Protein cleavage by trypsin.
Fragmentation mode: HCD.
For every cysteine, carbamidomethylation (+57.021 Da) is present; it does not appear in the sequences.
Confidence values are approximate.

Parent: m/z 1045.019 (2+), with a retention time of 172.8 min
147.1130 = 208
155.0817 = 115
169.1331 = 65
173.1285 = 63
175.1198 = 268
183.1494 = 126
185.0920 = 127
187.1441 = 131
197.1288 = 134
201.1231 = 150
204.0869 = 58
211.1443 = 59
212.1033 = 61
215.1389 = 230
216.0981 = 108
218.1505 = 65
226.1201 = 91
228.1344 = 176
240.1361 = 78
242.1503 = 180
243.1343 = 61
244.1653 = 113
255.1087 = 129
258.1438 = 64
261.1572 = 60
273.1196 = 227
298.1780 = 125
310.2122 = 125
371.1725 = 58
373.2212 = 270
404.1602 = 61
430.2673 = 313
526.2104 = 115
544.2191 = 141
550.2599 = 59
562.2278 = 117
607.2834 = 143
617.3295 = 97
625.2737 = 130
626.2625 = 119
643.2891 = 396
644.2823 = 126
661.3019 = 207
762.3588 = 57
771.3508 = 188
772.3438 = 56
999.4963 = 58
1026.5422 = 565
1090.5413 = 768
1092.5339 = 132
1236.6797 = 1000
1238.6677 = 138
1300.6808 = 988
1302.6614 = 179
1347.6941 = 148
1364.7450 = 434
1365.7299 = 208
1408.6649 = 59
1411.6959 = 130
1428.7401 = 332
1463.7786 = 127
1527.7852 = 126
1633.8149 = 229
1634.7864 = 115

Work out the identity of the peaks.
1236.6797: y11-CH4SO; 1300.6808: y11; 1090.5413: y9; 1026.5422: y9-CH4SO; 1364.7450: y12-CH4SO; 643.2891: b7-H2O; 1428.7401: y12; 373.2212: y3; 175.1198: y1; 273.1196: b3; 661.3019: b7; 771.3508: b8-H2O; 228.1344: int(VQ); 201.1231: int(TV); 607.2834: y5; 544.2191: b6-H2O; 1411.6959: y12-NH3; 255.1087: b3-H2O; 183.1494: int(PI-CO); 562.2278: b6; 216.0981: int(SQ); 226.1201: int(QP); 240.1361: int(GTV-H2O); 258.1438: int(GTV); 173.1285: int(TV-CO); 404.1602: b4; 211.1443: int(PI); 999.4963: b10

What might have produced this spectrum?
GSQMGTVQPIPCLLSM[Oxidation]PTR, probability 99%

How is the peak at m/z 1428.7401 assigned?
For m/z 1428.7401, the assignment is y12: the last 12 residues (QPIPCLLSMPTR), charge 1+.

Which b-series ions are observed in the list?
b3, b4, b6, b7 and b10.

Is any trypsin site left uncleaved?
Missed cleavages: none.

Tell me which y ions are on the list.
y1, y3, y5, y9, y11 and y12.